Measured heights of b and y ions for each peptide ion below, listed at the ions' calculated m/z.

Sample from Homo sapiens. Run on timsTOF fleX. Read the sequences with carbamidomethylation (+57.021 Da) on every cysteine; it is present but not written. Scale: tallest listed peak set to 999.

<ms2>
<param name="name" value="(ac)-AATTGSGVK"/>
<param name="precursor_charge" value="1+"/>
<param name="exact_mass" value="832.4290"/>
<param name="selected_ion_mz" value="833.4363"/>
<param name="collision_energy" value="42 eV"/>
<mass_to_charge>387.187 447.256 531.241 303.203 286.140 390.235 687.331 444.209 548.304 720.389 588.262 649.352</mass_to_charge>
<h>999 783 755 661 589 503 503 474 467 388 352 216</h>
<assignment>"b4+" "y5+" "b6+" "y3+" "b3+" "y4+" "b8+" "b5+" "y6+" "y8+" "b7+" "y7+"</assignment>
</ms2>

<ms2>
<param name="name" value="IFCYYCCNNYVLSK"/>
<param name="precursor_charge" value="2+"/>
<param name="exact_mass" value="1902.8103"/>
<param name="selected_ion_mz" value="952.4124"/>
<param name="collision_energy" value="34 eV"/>
<mass_to_charge>347.229 234.145 421.190 907.348 837.446 1295.464 723.404 584.254 1157.508 1557.596 997.477 446.297 1320.571 747.317</mass_to_charge>
<h>999 894 768 747 620 610 547 494 463 463 389 305 305 231</h>
<assignment>"y3+" "y2+" "b3+" "b6+" "y7+" "b9+" "y6+" "b4+" "y9+" "b11+" "y8+" "y4+" "y10+" "b5+"</assignment>
</ms2>

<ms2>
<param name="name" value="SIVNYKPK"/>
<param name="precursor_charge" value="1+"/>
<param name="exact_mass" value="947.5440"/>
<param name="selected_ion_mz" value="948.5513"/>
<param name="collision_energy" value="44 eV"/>
<mass_to_charge>414.235 705.393 372.261 748.435 649.367 300.192 535.324 577.298</mass_to_charge>
<h>999 900 761 732 564 534 277 228</h>
<assignment>"b4+" "b6+" "y3+" "y6+" "y5+" "b3+" "y4+" "b5+"</assignment>
</ms2>

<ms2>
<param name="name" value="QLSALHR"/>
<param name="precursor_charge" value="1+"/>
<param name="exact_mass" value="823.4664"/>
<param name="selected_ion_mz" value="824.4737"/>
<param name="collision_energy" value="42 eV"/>
<mass_to_charge>696.415 650.362 312.178 513.303 400.219 583.331</mass_to_charge>
<h>999 772 739 560 536 260</h>
<assignment>"y6+" "b6+" "y2+" "b5+" "b4+" "y5+"</assignment>
</ms2>

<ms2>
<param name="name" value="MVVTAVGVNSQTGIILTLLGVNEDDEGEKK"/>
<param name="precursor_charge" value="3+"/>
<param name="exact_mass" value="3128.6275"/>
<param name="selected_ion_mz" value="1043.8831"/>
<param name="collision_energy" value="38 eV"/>
<mass_to_charge>1265.156 231.116 1187.609 658.359 330.185 972.020 757.428 1130.089 502.269 461.272 1187.111 431.232 666.818 1022.544 1219.544 1314.690 958.503 705.341 871.471 601.338 1236.645</mass_to_charge>
<h>999 567 460 455 449 415 410 387 382 365 320 298 270 253 236 230 225 157 73 67 67</h>
<assignment>"y24++" "b2+" "b12+" "b7+" "b3+" "y18++" "b8+" "y21++" "b5+" "y4+" "y22++" "b4+" "y12++" "y19++" "y11+" "y25++" "b10+" "y6+" "b9+" "b6+" "y23++"</assignment>
</ms2>

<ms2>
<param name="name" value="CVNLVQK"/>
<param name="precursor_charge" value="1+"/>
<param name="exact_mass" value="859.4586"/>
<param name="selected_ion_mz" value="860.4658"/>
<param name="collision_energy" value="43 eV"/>
<mass_to_charge>487.233 601.367 374.149 586.302 487.324 714.360 700.435</mass_to_charge>
<h>999 847 593 496 482 393 344</h>
<assignment>"b4+" "y5+" "b3+" "b5+" "y4+" "b6+" "y6+"</assignment>
</ms2>

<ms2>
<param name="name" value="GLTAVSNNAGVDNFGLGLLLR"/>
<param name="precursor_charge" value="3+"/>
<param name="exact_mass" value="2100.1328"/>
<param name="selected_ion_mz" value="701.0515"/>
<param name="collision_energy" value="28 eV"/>
<mass_to_charge>830.444 529.298 272.160 444.787 885.442 672.885 741.498 401.287 571.393 1117.636 1099.538 984.511 1002.609 684.477 442.266</mass_to_charge>
<h>999 839 830 803 767 687 651 633 580 571 535 508 437 428 170</h>
<assignment>"y16++" "b6+" "b3+" "y8++" "b10+" "y13++" "y7+" "y3+" "y5+" "y10+" "b12+" "b11+" "y9+" "y6+" "b5+"</assignment>
</ms2>

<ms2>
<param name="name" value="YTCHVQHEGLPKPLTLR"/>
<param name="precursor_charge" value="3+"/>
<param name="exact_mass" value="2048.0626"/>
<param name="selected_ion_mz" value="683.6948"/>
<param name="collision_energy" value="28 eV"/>
<mass_to_charge>725.848 599.388 661.276 994.641 824.535 613.275 562.208 694.904 1225.542 727.482 425.149</mass_to_charge>
<h>999 976 881 881 799 764 623 540 435 388 353</h>
<assignment>"b12++" "y5+" "b5+" "y9+" "y7+" "b10++" "b4+" "y12++" "b10+" "y6+" "b3+"</assignment>
</ms2>

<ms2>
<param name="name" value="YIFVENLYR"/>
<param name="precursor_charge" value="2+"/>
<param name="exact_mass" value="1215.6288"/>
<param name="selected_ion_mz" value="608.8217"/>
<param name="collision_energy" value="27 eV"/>
<mass_to_charge>940.489 793.420 694.352 277.155 451.266 424.223 523.292 338.182 1053.573 565.309 766.377</mass_to_charge>
<h>999 520 517 250 213 199 182 165 128 67 30</h>
<assignment>"y7+" "y6+" "y5+" "b2+" "y3+" "b3+" "b4+" "y2+" "y8+" "y4+" "b6+"</assignment>
</ms2>

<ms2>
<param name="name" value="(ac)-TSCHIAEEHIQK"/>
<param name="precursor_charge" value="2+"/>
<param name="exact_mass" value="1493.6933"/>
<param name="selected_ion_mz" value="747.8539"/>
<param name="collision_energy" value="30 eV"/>
<mass_to_charge>654.357 641.271 1104.580 967.521 854.437 525.314 712.308 528.187 970.393 783.400</mass_to_charge>
<h>999 659 515 469 431 401 394 333 220 136</h>
<assignment>"y5+" "b5+" "y9+" "y8+" "y7+" "y4+" "b6+" "b4+" "b8+" "y6+"</assignment>
</ms2>

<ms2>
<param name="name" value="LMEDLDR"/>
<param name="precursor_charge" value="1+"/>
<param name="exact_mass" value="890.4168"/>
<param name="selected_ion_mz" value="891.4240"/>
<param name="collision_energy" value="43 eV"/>
<mass_to_charge>374.174 403.230 518.257 489.201 647.299 778.340</mass_to_charge>
<h>999 977 673 640 510 434</h>
<assignment>"b3+" "y3+" "y4+" "b4+" "y5+" "y6+"</assignment>
</ms2>

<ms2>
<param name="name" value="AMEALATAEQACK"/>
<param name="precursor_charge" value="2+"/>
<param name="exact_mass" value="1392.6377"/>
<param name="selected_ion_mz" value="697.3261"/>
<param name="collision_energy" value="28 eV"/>
<mass_to_charge>403.165 706.319 688.333 991.488 759.371 587.286 378.181 635.282 878.404 332.127 307.143 807.367 516.249 1062.525 506.239 888.413 1191.567</mass_to_charge>
<h>999 957 898 856 823 798 772 747 747 714 697 663 512 512 445 260 201</h>
<assignment>"b4+" "y6+" "b7+" "y9+" "b8+" "b6+" "y3+" "y5+" "y8+" "b3+" "y2+" "y7+" "b5+" "y10+" "y4+" "b9+" "y11+"</assignment>
</ms2>

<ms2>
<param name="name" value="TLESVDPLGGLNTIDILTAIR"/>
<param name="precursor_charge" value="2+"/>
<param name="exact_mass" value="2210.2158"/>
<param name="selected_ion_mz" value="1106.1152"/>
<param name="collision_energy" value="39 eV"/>
<mass_to_charge>359.240 344.182 801.483 645.309 288.203 530.282 1129.658 573.372 686.456 969.489 460.288 1082.573 1015.615 1681.948 912.467 1299.763 1566.921</mass_to_charge>
<h>999 980 784 710 691 672 598 541 532 486 476 401 392 355 168 84 84</h>
<assignment>"y3+" "b3+" "y7+" "b6+" "y2+" "b5+" "y10+" "y5+" "y6+" "b10+" "y4+" "b11+" "y9+" "y16+" "b9+" "y12+" "y15+"</assignment>
</ms2>